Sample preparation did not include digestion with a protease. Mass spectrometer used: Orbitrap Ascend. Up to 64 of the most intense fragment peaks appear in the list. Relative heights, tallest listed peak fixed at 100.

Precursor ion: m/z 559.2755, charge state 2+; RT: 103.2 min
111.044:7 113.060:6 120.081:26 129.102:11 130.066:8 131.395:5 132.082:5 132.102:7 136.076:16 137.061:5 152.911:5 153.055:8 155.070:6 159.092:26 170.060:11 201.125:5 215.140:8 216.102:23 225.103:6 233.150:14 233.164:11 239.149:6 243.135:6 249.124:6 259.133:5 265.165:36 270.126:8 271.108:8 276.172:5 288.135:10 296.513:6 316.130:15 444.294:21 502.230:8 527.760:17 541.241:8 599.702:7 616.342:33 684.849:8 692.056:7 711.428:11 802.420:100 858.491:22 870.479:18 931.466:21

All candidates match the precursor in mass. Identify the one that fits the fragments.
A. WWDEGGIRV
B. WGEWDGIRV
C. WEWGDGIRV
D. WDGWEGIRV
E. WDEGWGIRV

Choice C, WEWGDGIRV.

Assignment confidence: 99%
What each peak is:
y4 444.294
y6 616.342
y7 802.420
y8 931.466
b2 316.130
a2 288.135
immonium W 159.092